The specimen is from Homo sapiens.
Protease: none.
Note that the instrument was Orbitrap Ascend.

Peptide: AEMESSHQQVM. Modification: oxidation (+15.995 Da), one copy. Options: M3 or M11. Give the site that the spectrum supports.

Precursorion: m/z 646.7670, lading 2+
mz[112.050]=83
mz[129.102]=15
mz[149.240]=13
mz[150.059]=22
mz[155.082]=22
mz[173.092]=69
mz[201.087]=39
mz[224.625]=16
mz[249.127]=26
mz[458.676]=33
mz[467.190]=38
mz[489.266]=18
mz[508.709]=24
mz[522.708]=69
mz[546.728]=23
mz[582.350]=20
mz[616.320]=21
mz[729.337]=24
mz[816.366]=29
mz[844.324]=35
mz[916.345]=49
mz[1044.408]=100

Modification site M3, peptide AEM(+15.99)ESSHQQVM. Compatible with b9^2+ at 522.708, b8 at 916.345 and b9 at 1044.408: M3. Not compatible: M11.

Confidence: 99%
Peaks accounted for: y1 = 150.059 | y2 = 249.127 | y6 = 729.337 | y7 = 816.366 | y9^2+ = 546.728 | b2 = 201.087 | b8 = 916.345 | b8^2+ = 458.676 | b9 = 1044.408 | b9^2+ = 522.708 | a2 = 173.092